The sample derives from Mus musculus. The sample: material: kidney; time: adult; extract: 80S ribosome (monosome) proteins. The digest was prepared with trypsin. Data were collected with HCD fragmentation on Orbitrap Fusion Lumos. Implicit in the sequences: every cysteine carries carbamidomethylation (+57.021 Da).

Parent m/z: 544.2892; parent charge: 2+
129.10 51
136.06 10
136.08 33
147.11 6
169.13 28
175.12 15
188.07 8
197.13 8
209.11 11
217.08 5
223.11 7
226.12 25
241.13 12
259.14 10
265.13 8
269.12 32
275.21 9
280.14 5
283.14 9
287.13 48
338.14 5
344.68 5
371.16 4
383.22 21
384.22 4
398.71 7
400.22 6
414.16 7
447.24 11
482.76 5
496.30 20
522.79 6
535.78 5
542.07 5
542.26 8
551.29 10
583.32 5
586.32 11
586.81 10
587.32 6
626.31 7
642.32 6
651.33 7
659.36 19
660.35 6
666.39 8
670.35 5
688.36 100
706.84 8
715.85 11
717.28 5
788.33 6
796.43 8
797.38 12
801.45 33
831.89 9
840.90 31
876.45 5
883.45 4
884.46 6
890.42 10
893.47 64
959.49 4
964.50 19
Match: [Carbamyl]-GSVLPNSDKK [0.80] / something else [0.20]
Neutral mass: 1086.564 Da
Peak annotations:
mz,ion
129.10,y1-H2O
147.11,y1
188.07,b2
259.14,a3
269.12,b3-H2O
275.21,y2
287.13,b3
344.68,y6²⁺
400.22,b4
414.16,internal-PNSD
535.78,p-NH3²⁺
542.26,internal-PNSDK
670.35,y6-H2O
688.36,y6
801.45,y7